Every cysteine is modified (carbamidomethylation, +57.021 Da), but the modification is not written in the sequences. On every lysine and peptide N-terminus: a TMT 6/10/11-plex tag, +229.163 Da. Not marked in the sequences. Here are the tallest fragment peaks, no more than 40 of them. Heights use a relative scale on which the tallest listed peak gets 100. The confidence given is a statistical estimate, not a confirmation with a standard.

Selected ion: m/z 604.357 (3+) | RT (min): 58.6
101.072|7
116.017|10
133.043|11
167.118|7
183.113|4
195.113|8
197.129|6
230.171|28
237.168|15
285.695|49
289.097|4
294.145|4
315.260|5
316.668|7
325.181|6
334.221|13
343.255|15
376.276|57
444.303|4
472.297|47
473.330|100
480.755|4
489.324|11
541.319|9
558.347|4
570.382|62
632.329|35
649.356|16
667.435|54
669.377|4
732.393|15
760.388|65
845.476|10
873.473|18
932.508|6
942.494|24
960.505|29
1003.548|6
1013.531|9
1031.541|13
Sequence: LECQISAIPPPK
Est. probability: 99%
Also possible: nothing close
Modified residues: only the fixed ones | Formula: C76[13C]8H141N17[15N]2O22S | Cleavages seen: 11 of 11 | From protein: Myotilin (Myot, Q9JIF9) | Protein positions: 366-377 | Precursor neutral mass: 1810.049 Da
Peak identities: 473.330 -> y2 | 760.388 -> b4 | 570.382 -> y3 | 376.276 -> y1 | 667.435 -> y4 | 285.695 -> y3^2+ | 472.297 -> b2 | 632.329 -> b3 | 960.505 -> b6 | 230.171 -> cleaved tag | 942.494 -> b6-H2O | 873.473 -> b5 | 343.255 -> b1 | 237.168 -> y2^2+ | 732.393 -> a4 | 1031.541 -> b7 | 334.221 -> y4^2+ | 133.043 -> imm. C(cam) | 845.476 -> a5 | 1013.531 -> b7-H2O | 195.113 -> int. PP | 101.072 -> imm. Q | 167.118 -> int. PP-CO | 1003.548 -> a7 | 932.508 -> a6 | 315.260 -> a1 | 289.097 -> int. CQ | 444.303 -> a2

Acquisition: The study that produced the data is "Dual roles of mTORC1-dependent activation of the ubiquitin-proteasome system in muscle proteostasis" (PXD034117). Taxonomy: Mus musculus. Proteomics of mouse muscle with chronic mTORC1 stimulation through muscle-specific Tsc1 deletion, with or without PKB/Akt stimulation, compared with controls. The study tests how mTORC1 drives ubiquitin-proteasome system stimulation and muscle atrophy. Sample details: material: skeletal muscle. Protein cleavage by trypsin. MS/MS acquired on Q Exactive HF.